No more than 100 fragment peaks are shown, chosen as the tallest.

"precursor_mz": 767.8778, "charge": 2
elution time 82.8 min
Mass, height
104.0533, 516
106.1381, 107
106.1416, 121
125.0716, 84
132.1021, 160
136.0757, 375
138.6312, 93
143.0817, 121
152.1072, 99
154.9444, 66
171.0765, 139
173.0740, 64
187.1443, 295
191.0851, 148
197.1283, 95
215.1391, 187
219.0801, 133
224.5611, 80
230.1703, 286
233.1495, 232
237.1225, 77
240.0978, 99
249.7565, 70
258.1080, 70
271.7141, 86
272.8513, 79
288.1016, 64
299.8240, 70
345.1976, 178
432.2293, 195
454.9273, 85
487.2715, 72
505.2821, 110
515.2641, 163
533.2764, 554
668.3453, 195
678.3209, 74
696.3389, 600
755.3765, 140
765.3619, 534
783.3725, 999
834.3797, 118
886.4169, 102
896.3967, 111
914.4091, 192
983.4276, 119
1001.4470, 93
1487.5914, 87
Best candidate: [TMT6plex]-DSTYSMSSTLTL (confidence 0.99)
Modifications: a TMT 6/10/11-plex tag on the N-terminus | Elemental formula: C62[13C]4H108N13[15N]O25S | Mass error: -1.6 ppm | Measured neutral mass: 1533.741 Da | Peptide ends: one end was not made by the enzyme | Stretches of unproven order: S8-L10
Marked peaks:
783.3725	b5
696.3389	b4
533.2764	b3
765.3619	b5-H2O
104.0533	imm M
136.0757	imm Y
230.1703	whole tag
233.1495	y2
668.3453	a4
432.2293	b2
914.4091	b6
215.1391	y2-H2O
345.1976	b1
515.2641	b3-H2O
132.1021	y1
191.0851	SM-CO internal
755.3765	a5
219.0801	SM internal
983.4276	b7-H2O
896.3967	b6-H2O
505.2821	a3
886.4169	a6
1001.4470	b7

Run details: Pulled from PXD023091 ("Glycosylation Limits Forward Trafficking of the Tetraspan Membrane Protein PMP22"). The sample is from Homo sapiens. Sample details: strain: HEK293; material: cell lysate; treatment: anti-myc co-immunoprecipitation (PMP22 bait); extract: anti-myc immunoprecipitate; method: TMT 6-plex, MudPIT LC-MS/MS. The protease here was trypsin. Fragmentation mode: HCD.